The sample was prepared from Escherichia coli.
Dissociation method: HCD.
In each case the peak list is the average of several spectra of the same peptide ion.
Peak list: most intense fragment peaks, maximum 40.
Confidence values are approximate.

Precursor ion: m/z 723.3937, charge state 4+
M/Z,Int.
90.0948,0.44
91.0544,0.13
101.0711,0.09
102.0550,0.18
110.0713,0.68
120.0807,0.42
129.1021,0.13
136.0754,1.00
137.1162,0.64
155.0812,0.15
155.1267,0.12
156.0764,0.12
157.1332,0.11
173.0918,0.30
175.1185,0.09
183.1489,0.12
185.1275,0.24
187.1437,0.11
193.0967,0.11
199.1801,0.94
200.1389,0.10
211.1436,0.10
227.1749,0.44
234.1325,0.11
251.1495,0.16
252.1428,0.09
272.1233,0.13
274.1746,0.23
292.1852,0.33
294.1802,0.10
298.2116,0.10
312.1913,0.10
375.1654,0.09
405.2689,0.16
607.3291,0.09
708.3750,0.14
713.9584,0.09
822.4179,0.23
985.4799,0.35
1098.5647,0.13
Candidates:
1) LLAEAGYTADK(+8)PLTINLLYNTSDLHK(+8) (90%)
Modified residues: a heavy SILAC label on K11 and a heavy SILAC label on K26
Chemical formula: C118[13C]12H208N28[15N]4O41
Calculated monoisotopic mass: 2889.5459 Da
Intensity explained: 78%
Protein: Periplasmic oligopeptide-binding protein OppA (oppA, P23843)
Species: Escherichia coli
Stretches of unproven order: E4-L17, S22-D23
Identified fragments: Imm-E at 102.0550 | Imm-H at 110.0713 | Imm-Y at 136.0754 | y1-H2O at 137.1162 | internal-TA-H2O at 155.0812 | y1 at 155.1267 | internal-LA-CO at 157.1332 | internal-TA at 173.0918 | internal-PL-CO at 183.1489 | internal-LA at 185.1275 | a2 at 199.1801 | internal-PL at 211.1436 | b2 at 227.1749 | internal-LH at 251.1495 | internal-DK(+8) at 252.1428 | internal-AEA at 272.1233 | y2-H2O at 274.1746 | y2 at 292.1852 | internal-PLT-H2O at 294.1802 | b3 at 298.2116 | internal-PLT at 312.1913 | y3 at 405.2689 | y5 at 607.3291 | y6 at 708.3750 | y7 at 822.4179 | y8 at 985.4799 | y9 at 1098.5647